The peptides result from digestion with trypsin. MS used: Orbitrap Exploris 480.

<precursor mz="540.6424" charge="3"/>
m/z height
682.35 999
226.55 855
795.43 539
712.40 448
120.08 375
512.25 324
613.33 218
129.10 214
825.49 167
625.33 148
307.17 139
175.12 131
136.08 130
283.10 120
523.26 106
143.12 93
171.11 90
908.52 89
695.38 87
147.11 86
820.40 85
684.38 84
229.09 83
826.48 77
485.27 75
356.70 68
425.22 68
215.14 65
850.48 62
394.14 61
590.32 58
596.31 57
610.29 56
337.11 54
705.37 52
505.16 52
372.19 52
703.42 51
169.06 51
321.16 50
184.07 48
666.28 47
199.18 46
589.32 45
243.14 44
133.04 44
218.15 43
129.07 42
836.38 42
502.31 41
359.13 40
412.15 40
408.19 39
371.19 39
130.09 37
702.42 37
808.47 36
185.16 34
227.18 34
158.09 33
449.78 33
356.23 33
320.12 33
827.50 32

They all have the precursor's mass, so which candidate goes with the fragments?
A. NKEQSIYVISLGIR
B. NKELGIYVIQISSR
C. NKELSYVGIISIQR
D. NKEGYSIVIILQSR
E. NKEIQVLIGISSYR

E; NKEIQVLIGISSYR.

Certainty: confident
Explained peaks: 682.35: y6, 795.43: y7, 712.40: b6, 512.25: y4, 613.33: b5, 825.49: b7, 625.33: y5, 307.17: b5++, 175.12: y1, 136.08: imm(Y), 143.12: internal-IG-CO, 171.11: internal-IG, 908.52: y8, 695.38: b6-NH3, 485.27: b4, 356.70: b6++, 425.22: y3, 596.31: b5-NH3, 372.19: b3, 321.16: y2-NH3, 199.18: internal-LI-CO, 243.14: b4++, 408.19: y3-NH3, 371.19: internal-EIQ, 227.18: internal-LI, 158.09: y1-NH3